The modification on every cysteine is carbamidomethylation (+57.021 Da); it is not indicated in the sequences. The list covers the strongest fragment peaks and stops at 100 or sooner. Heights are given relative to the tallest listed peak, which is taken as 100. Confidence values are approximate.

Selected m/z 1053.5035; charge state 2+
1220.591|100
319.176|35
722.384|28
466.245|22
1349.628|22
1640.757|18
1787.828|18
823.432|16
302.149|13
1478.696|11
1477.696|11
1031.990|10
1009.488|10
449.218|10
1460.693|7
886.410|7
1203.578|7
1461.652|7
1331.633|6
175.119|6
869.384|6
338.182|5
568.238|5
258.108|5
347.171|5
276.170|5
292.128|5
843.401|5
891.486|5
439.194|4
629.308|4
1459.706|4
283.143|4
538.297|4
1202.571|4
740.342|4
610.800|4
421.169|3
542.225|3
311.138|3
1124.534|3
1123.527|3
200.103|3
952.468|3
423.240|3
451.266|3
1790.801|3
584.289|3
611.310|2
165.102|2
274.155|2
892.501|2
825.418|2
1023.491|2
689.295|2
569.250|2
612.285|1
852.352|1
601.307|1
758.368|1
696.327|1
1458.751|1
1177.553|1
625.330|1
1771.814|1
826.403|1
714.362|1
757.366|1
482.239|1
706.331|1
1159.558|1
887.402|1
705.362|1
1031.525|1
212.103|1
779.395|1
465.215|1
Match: [Carbamyl]-FKFYQEPNGETPSSLYR
ID confidence: 0.99
Modified residues: carbamylation on the N-terminus | Theoretical neutral mass: 2104.9854 Da | Precursor error: +3.3 ppm | Order taken from the database: F1-K2
Interpreted peaks:
* 175.119 = y1
* 212.103 = PN internal
* 258.108 = QE internal
* 276.170 = KF internal
* 283.143 = FY-28 internal
* 292.128 = YQ internal
* 302.149 = b2-17
* 311.138 = FY internal
* 319.176 = b2
* 338.182 = y2
* 421.169 = YQE internal
* 439.194 = FYQ internal
* 449.218 = b3-17
* 451.266 = y3
* 466.245 = b3
* 538.297 = y4
* 568.238 = FYQE internal
* 569.250 = b9-17(2+)
* 610.800 = y11(2+)
* 612.285 = b4-17
* 625.330 = y5
* 629.308 = b4
* 705.362 = y6-17
* 722.384 = y6
* 740.342 = b5-17
* 757.366 = b5
* 823.432 = y7
* 869.384 = b6-17
* 886.410 = b6
* 952.468 = y8
* 1009.488 = y9
* 1123.527 = y10
* 1124.534 = y10 iso1
* 1202.571 = y11-18
* 1220.591 = y11
* 1331.633 = y12-18
* 1349.628 = y12
* 1477.696 = y13
* 1478.696 = y13 iso1
* 1640.757 = y14
* 1787.828 = y15

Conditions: This sample is of Homo sapiens origin. Recorded for this sample: strain: LoVo. Proteins were proteolysed with trypsin. For these spectra the fragmentation method was HCD.